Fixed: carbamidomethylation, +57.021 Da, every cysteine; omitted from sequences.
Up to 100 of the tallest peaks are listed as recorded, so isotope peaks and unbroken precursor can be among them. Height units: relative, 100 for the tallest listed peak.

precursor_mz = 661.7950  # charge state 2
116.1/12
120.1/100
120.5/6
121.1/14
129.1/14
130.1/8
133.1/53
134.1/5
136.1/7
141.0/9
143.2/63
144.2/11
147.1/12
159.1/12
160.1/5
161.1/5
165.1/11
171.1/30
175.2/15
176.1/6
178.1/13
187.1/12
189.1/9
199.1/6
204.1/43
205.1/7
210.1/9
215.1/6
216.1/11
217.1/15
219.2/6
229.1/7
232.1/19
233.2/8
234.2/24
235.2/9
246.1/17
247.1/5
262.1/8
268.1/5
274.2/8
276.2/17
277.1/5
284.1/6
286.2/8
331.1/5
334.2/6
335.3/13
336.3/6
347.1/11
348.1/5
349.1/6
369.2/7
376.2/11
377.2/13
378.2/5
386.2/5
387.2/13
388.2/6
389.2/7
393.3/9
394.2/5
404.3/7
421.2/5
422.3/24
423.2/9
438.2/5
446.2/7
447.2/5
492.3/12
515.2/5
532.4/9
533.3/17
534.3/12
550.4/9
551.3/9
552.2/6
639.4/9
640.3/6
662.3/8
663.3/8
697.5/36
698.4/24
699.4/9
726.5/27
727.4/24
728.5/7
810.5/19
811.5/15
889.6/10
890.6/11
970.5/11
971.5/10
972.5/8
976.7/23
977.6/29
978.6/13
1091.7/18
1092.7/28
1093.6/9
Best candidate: CADSYSFVFAR (confidence 0.99)
Mods: only the fixed ones
Monoisotopic mass: 1321.5761 Da
Precursor mass error: -0.5 ppm
Share of listed intensity explained: 30%
Bonds covered: 9 of 10
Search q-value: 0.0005
Observed mass: 1321.575 Da
Ions assigned: 120.1 = immonium F | 133.1 = a1+ | 204.1 = a2+ | 726.5 = y6+ | 976.7 = y8+ | 232.1 = b2+ | 1091.7 = y9+ | 246.1 = y2+ | 175.2 = y1+ | 492.3 = y4+ | 376.2 = y3-NH3+ | 347.1 = b3+ | 889.6 = y7+ | 393.3 = y3+ | 639.4 = y5+ | 229.1 = y2-NH3+ | 136.1 = immonium Y

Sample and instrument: Proteins were digested with trypsin. Method used for fragmentation: HCD. MS2 resolution: low (0.5 m/z tolerance).